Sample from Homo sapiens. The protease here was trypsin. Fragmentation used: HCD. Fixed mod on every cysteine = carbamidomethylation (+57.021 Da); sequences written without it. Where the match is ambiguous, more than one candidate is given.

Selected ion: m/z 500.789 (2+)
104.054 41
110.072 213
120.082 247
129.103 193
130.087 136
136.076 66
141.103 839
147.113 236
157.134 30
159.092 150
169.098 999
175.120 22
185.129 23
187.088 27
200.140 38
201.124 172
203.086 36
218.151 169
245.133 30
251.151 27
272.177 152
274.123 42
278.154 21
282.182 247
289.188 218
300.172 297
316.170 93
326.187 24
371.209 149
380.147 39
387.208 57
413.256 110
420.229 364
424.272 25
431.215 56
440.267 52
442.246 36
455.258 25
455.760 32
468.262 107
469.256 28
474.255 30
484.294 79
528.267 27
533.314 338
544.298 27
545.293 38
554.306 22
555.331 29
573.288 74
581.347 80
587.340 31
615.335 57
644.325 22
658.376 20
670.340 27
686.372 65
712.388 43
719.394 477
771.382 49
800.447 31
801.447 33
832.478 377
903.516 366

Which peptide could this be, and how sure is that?
PALWIMAAK (99%)

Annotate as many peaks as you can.
147.11 y1+
218.15 y2+
289.19 y3+
420.23 y4+
533.31 y5+
719.39 y6+
832.48 y7+
903.52 y8+
169.10 b2+
282.18 b3+
468.26 b4+
581.35 b5+
712.39 b6+
129.10 y1-H2O+
130.09 y1-NH3+
200.14 y2-H2O+
201.12 y2-NH3+
141.10 a2+
440.27 a4+
157.13 internal AL-CO
185.13 internal AL
203.09 internal MA
245.13 internal IM
272.18 internal LW-CO
274.12 internal MAA
300.17 internal LW
316.17 internal IMA
371.21 internal ALW
387.21 internal IMAA
413.26 internal LWI
431.22 internal WIM
484.29 internal ALWI
544.30 internal LWIM
104.05 Imm-M
159.09 Imm-W

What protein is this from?
U3 small nucleolar RNA-associated protein 6 homolog (UTP6, Q9NYH9), residues 141 to 149.